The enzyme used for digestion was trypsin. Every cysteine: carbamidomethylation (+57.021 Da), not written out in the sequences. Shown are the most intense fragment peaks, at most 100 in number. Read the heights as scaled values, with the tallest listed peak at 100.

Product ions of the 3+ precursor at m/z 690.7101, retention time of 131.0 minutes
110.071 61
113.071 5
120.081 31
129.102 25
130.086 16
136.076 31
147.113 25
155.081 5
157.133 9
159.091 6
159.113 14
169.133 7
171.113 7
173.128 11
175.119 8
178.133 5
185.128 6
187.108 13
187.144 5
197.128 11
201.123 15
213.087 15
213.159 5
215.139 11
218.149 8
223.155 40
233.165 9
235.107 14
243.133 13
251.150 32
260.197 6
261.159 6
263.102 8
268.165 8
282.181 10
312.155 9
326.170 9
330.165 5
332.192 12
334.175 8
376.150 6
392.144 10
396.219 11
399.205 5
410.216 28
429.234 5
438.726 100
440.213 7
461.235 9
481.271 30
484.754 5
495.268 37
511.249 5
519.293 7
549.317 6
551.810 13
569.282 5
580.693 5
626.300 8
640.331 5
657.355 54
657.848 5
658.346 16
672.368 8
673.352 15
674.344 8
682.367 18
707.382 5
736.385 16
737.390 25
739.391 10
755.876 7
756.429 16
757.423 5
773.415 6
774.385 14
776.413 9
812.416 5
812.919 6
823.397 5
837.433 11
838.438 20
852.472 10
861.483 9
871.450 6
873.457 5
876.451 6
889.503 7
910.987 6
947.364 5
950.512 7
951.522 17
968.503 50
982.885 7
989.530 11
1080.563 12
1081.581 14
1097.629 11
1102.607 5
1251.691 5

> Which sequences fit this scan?
HIFNLGHGILPDVPVENAK (99%)

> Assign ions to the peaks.
* 438.726 = b_8(2+)
* 110.071 = immonium H
* 657.355 = y_6
* 968.503 = y_9
* 223.155 = a_2
* 495.268 = b_9(2+)
* 251.150 = b_2
* 120.081 = immonium F
* 410.216 = b_7(2+)
* 129.102 = y_1-18
* 147.113 = y_1
* 682.367 = b_6
* 130.086 = y_1-17
* 756.429 = y_7
* 213.087 = int PD
* 201.123 = y_2-17
* 1081.581 = y_10
* 551.810 = b_10(2+)
* 332.192 = y_3
* 989.530 = b_9
* 197.128 = int VP
* 739.391 = y_7-17
* 312.155 = int PDV
* 461.235 = y_4
* 233.165 = int IF-28
* 326.170 = int LPD
* 218.149 = y_2
* 440.213 = int PVEN
* 169.133 = int VP-28
* 171.113 = int LG
* 876.451 = b_8
* 871.450 = y_8
* 261.159 = int IF
* 640.331 = y_6-17
* 707.382 = b_13(2+)
* 1102.607 = b_10
* 657.848 = b_12(2+)
* 1251.691 = y_12
* 511.249 = int PVENA
* 484.754 = y_9(2+)

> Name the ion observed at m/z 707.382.
m/z 707.382 represents b_13(2+), namely the first 13 residues (HIFNLGHGILPDV), charge 2+.

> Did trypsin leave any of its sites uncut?
None were missed.

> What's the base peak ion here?
m/z 438.726 is identified as b_8(2+), representing the first 8 residues (HIFNLGHG), charge 2+.

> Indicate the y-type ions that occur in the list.
y1, y2, y3, y4, y6, y7, y8, y9, y10 and y12.